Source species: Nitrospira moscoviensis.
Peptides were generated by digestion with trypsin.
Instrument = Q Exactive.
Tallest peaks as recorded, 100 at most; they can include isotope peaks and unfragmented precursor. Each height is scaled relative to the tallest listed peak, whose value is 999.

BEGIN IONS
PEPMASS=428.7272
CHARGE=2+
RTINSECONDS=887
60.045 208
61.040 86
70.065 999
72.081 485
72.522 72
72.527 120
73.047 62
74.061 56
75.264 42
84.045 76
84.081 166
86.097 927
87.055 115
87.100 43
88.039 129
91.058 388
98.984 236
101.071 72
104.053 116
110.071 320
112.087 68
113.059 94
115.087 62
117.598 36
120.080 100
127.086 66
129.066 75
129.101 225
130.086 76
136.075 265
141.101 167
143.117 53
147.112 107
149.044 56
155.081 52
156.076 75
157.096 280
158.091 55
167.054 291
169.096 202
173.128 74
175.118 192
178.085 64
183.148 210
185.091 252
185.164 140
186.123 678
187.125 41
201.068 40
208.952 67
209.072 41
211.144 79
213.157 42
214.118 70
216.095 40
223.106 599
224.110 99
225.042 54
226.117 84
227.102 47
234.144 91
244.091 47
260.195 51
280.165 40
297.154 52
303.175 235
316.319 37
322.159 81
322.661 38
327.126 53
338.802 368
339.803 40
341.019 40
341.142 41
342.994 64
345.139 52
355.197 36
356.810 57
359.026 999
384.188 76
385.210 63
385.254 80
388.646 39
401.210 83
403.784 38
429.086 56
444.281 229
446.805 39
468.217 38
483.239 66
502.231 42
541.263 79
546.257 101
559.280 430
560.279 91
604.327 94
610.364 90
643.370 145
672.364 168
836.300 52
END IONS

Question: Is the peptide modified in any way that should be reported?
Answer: Negative.

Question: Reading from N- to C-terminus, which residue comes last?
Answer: The residue is arginine (R).

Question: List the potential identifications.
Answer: SPIGTPER
Confidence: 0.99

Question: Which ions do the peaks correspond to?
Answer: 60.045 [a1] | 70.065 [imm(P)] | 74.061 [imm(T)] | 84.045 [imm(E-H2O)] | 86.097 [imm(L/I)] | 87.100 [imm(L/I) 13C] | 112.087 [imm(R-NH3)] | 157.096 [a2] | 158.091 [y1-NH3] | 175.118 [y1] | 185.091 [b2] | 280.165 [b3-H2O] | 355.197 [b4] | 384.188 [y3-NH3] | 385.210 [y7(2+)] | 401.210 [y3] | 541.263 [y5-H2O] | 559.280 [y5] | 560.279 [y5 13C] | 672.364 [y6]

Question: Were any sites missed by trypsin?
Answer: It has none.